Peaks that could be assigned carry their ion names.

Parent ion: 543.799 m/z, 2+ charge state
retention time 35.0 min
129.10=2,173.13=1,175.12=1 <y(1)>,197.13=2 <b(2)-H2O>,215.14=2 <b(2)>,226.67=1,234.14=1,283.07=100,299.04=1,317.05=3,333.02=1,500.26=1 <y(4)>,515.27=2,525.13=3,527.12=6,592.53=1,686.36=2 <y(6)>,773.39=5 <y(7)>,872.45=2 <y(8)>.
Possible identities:
1) LTVSSVNNPR (confidence 90%)
PTMs: none
Formula: C45H79N15O16
Calculated mass: 1085.5829 Da
Explained intensity: 10%
From protein: Protein PAT1 homolog 1 (PATL1, Q86TB9)
Species: Homo sapiens
Observed mass: 1085.583 Da
Residues whose order the peaks leave open: L1-T2, S5-V6, N7-P9

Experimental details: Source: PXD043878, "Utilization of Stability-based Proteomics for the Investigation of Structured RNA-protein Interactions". Origin (species): Homo sapiens. The enzyme used for digestion was trypsin. Fragmentation by HCD; spectra measured on Orbitrap Exploris 480.